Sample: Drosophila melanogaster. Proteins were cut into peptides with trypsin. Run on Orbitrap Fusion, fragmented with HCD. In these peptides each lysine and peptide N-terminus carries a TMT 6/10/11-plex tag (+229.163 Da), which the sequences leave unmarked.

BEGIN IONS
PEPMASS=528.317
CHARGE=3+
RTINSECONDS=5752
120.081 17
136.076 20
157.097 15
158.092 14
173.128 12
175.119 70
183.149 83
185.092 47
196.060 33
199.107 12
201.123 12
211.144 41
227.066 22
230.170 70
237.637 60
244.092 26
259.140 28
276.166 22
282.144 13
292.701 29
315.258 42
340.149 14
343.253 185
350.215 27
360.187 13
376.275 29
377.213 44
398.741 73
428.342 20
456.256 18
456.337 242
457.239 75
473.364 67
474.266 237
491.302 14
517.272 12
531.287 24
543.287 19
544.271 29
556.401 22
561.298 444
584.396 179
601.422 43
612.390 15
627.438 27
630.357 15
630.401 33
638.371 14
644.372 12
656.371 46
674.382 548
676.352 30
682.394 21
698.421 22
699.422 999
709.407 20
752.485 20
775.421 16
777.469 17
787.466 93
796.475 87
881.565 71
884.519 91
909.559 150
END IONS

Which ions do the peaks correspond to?
699.422 -> b4 | 674.382 -> y6 | 561.298 -> y5 | 456.337 -> b2 | 474.266 -> y4 | 343.253 -> b1 | 584.396 -> b3 | 909.559 -> b6 | 787.466 -> y7 | 884.519 -> y8 | 796.475 -> b5 | 183.149 -> int. PL-CO | 457.239 -> y4-NH3 | 881.565 -> a6 | 230.170 -> cleaved tag | 175.119 -> y1 | 237.637 -> y4²⁺ | 185.092 -> int. SP | 656.371 -> y6-H2O | 377.213 -> y3 | 315.258 -> a1 | 211.144 -> int. PL | 544.271 -> y5-NH3 | 259.140 -> y2-NH3 | 244.092 -> int. QD | 276.166 -> y2 | 556.401 -> a3 | 682.394 -> b4-NH3 | 428.342 -> a2 | 543.287 -> y5-H2O | 456.256 -> y4-H2O | 157.097 -> int. SP-CO | 158.092 -> y1-NH3 | 360.187 -> y3-NH3 | 199.107 -> int. PT | 201.123 -> int. LS | 173.128 -> int. LS-CO

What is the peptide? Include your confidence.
{"LLQDPLLSPTTR": "very strong"}

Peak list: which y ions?
y1, y2, y3, y4, y5, y6, y7 and y8.

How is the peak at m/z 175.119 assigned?
The ion y1 accounts for m/z 175.119: the last residue (R), charge 1+.

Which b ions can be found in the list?
b1, b2, b3, b4, b5 and b6.